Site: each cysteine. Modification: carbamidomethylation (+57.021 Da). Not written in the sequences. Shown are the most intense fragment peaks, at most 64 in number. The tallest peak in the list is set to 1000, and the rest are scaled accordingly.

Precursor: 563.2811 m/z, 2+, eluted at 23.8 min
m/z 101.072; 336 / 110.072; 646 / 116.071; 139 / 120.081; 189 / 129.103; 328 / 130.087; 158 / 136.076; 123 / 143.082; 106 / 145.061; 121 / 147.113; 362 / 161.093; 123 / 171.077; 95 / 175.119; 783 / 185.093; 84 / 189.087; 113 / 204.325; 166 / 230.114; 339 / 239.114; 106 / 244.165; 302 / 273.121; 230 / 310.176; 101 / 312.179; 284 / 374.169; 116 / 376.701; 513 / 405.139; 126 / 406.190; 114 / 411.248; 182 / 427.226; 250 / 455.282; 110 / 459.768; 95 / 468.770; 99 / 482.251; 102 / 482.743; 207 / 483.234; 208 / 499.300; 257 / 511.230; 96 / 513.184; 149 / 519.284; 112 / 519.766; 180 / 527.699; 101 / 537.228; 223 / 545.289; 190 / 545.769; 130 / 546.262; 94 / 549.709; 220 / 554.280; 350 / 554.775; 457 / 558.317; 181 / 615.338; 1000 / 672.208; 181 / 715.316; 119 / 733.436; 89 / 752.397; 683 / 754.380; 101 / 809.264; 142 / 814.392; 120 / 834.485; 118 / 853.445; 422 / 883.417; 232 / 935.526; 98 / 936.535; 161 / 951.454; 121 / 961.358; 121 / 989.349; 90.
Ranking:
#1 SGQTHGFVHR (secure)
PTMs: none
Theoretical neutral mass: 1124.5475 Da
Share of listed intensity explained: 60%
Cleavages seen: 9 of 9
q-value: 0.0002
Protein's organism: Homo sapiens
Neutral mass: 1124.548 Da
Residues whose order the peaks leave open: none
Matched peaks: 101.072 -> immonium Q; 110.072 -> immonium H; 120.081 -> immonium F; 145.061 -> b2; 175.119 -> y1; 230.114 -> int. QT; 239.114 -> int. TH; 273.121 -> b3; 312.179 -> y2; 374.169 -> b4; 376.701 -> y6++; 411.248 -> y3; 427.226 -> y7++; 482.251 -> y8-H2O++; 482.743 -> y8-NH3++; 483.234 -> a5; 511.230 -> b5; 519.766 -> y9++; 554.280 -> precursor-H2O++; 554.775 -> precursor-NH3++; 558.317 -> y4; 615.338 -> y5; 715.316 -> b7; 752.397 -> y6; 814.392 -> b8; 853.445 -> y7; 951.454 -> b9

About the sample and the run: The sample is from Homo sapiens. The sample: run type: pooled QC; method: Q Exactive HF-X, label-free data-dependent acquisition, unfractionated. The proteins had been digested by trypsin. Spectra were acquired by HCD fragmentation.